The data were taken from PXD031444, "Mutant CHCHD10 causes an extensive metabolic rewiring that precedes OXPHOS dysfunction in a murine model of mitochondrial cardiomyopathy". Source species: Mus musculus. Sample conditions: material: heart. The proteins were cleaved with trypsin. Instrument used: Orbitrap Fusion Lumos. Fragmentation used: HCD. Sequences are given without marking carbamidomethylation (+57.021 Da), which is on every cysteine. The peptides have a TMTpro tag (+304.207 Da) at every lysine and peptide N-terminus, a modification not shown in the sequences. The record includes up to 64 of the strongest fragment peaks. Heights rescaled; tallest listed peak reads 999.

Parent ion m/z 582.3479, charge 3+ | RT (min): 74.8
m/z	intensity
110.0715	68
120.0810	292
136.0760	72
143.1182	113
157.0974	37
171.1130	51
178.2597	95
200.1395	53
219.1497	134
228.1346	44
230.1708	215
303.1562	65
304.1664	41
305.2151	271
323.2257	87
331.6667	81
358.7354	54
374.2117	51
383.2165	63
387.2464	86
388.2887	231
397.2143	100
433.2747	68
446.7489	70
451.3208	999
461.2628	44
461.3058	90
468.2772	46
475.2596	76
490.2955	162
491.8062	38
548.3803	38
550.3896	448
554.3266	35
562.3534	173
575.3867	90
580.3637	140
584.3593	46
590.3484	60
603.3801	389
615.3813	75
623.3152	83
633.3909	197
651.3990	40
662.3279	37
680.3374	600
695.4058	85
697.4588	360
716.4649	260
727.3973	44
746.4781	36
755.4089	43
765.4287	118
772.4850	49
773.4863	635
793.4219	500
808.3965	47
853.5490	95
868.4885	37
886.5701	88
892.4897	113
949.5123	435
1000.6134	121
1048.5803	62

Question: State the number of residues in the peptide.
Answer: Peptide length = 11 residues.

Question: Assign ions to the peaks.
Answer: 451.3208 y1; 680.3374 b4; 793.4219 b5; 550.3896 y2; 949.5123 b7; 603.3801 y9-H2O++; 697.4588 y3; 120.0810 imm F; 305.2151 cleaved tag; 765.4287 a5; 143.1182 int. GI-CO; 892.4897 b6; 853.5490 y5; 623.3152 b3; 1048.5803 b8; 171.1130 int. GI; 304.1664 int. GVF; 157.0974 int. VG; 662.3279 b4-H2O

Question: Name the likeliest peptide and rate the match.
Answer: CGTGIVGVFVK
Conf.: almost certain, 99%
Competing matches: none

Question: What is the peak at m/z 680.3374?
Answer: Identity of m/z 680.3374: b4 - the first 4 residues (CGTG), charge 1+.